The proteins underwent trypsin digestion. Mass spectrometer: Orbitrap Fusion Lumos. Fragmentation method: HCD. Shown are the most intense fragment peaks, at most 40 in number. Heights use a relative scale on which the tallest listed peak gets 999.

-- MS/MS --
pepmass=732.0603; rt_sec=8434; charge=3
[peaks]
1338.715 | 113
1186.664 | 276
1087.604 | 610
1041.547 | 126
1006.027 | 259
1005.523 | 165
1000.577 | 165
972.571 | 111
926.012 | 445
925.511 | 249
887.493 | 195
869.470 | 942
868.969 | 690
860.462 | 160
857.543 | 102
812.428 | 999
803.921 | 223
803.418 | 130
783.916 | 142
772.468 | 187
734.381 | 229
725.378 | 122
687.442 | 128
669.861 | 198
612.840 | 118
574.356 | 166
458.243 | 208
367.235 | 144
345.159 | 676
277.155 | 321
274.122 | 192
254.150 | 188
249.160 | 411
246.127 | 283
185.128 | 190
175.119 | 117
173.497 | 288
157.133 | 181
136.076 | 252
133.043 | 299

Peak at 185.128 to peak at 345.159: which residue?
A residue mass of 160.031, that of cysteine (C) with carbamidomethylation, matches the observed gap of 160.031.

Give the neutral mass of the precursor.
2193.159 Da [(m/z − 1.00728) × 3].

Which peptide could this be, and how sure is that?
LAC(cam)LIGVEGGHSLDNSLAVLR
Chance of being right: 99%

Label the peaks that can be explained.
175.119 y1; 772.468 y7; 887.493 y8; 1000.577 y9; 1087.604 y10; 612.840 y11(2+); 1338.715 y13; 669.861 y13(2+); 734.381 y14(2+); 783.916 y15(2+); 812.428 y16(2+); 868.969 y17(2+); 925.511 y18(2+); 1005.523 y19(2+); 185.128 b2; 345.159 b3; 458.243 b4; 725.378 y14-H2O(2+); 803.418 y16-H2O(2+); 860.462 y17-NH3(2+); 157.133 a2; 246.127 int. C(cam)L-CO; 274.122 int. C(cam)L; 133.043 imm C(cam); 803.921 y16-H2O(2+) isotope; 869.470 y17(2+) isotope; 926.012 y18(2+) isotope; 1006.027 y19(2+) isotope

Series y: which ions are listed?
y1, y7, y8, y9, y10, y11, y13, y14, y15, y16, y17, y18 and y19.

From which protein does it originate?
Dipeptidase 2 (Dpep2, Q8C255), residues 183 to 203.